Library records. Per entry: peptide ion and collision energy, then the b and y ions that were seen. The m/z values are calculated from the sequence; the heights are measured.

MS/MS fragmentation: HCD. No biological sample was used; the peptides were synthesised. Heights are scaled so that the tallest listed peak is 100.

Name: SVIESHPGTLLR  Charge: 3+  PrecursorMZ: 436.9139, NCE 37
175.119 = 37% [y1]
187.108 = 11% [b2]
288.203 = 6% [y2]
328.708 = 4% [y6 2+]
397.238 = 3% [y7 2+]
401.287 = 2% [y3]
440.754 = 2% [y8 2+]
502.335 = 2% [y4]
505.275 = 2% [y9 2+]
559.356 = 13% [y5]
561.817 = 2% [y10 2+]
656.409 = 100% [y6]
793.468 = 3% [y7]
880.500 = 8% [y8]
1009.543 = 3% [y9]

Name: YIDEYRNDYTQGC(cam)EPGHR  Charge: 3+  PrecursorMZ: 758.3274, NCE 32
175.119 = 19% [y1]
233.630 = 7% [y4 2+]
277.155 = 19% [b2]
312.178 = 3% [y2]
369.199 = 6% [y3]
378.166 = 2% [y6 2+]
392.182 = 8% [b3]
406.677 = 3% [y7 2+]
466.252 = 68% [y4]
470.706 = 2% [y8 2+]
521.224 = 5% [b4]
535.233 = 4% [b8 2+]
595.295 = 10% [y5]
602.762 = 7% [y10 2+]
667.288 = 3% [b10 2+]
755.325 = 14% [y6]
759.828 = 1% [b12 2+]
812.347 = 59% [y7]
840.389 = 3% [b6]
876.879 = 18% [y14 2+]
940.405 = 23% [y8]
941.400 = 32% [y15 2+]
954.432 = 2% [b7]
981.402 = 4% [b16 2+]
998.914 = 100% [y16 2+]
1041.453 = 12% [y9]
1055.456 = 18% [y17 2+]
1069.458 = 24% [b8]
1204.516 = 6% [y10]
1232.522 = 9% [b9]
1333.570 = 8% [b10]
1461.628 = 4% [b11]
1518.650 = 2% [b12]

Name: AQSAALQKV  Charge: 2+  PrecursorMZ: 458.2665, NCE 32
118.086 = 9% [y1]
200.103 = 71% [b2]
246.181 = 54% [y2]
287.135 = 11% [b3]
315.203 = 8% [y6 2+]
358.172 = 5% [b4]
374.240 = 21% [y3]
422.748 = 3% [y8 2+]
487.324 = 16% [y4]
558.361 = 26% [y5]
629.398 = 20% [y6]
716.430 = 100% [y7]

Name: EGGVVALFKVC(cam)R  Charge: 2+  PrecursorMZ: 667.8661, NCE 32
175.119 = 11% [y1]
187.071 = 2% [b2]
244.093 = 32% [b3]
335.150 = 11% [y2]
343.161 = 40% [b4]
411.736 = 6% [y6 2+]
434.218 = 20% [y3]
442.230 = 9% [b5]
447.255 = 18% [y7 2+]
496.789 = 25% [y8 2+]
513.267 = 10% [b6]
546.323 = 5% [y9 2+]
562.313 = 29% [y4]
574.834 = 8% [y10 2+]
603.345 = 10% [y11 2+]
626.351 = 3% [b7]
709.381 = 64% [y5]
773.419 = 1% [b8]
822.465 = 54% [y6]
893.503 = 100% [y7]
992.571 = 62% [y8]
1000.583 = 2% [b10]
1091.639 = 2% [y9]
1148.661 = 3% [y10]
1205.682 = 1% [y11]

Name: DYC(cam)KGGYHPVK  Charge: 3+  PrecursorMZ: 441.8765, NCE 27
147.113 = 23% [y1]
172.121 = 4% [y3 2+]
240.650 = 10% [y4 2+]
246.181 = 7% [y2]
279.098 = 12% [b2]
322.182 = 2% [y5 2+]
343.234 = 59% [y3]
350.692 = 2% [y6 2+]
379.203 = 19% [y7 2+]
439.128 = 6% [b3]
443.251 = 24% [y8 2+]
480.293 = 7% [y4]
491.198 = 20% [b8 2+]
523.266 = 100% [y9 2+]
539.724 = 4% [b9 2+]
589.258 = 7% [b10 2+]
604.798 = 14% [y10 2+]
643.356 = 2% [y5]
681.266 = 4% [b6]
700.378 = 4% [y6]
757.399 = 30% [y7]
844.329 = 11% [b7]
885.494 = 2% [y8]
981.388 = 8% [b8]

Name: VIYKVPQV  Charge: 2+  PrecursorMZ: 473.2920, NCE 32
118.086 = 6% [y1]
213.160 = 19% [b2]
246.145 = 7% [y2]
343.198 = 100% [y3]
376.223 = 1% [b3]
442.266 = 12% [y4]
504.318 = 13% [b4]
570.361 = 5% [y5]
603.386 = 9% [b5]
700.439 = 2% [b6]
733.424 = 23% [y6]
828.498 = 2% [b7]
846.508 = 4% [y7]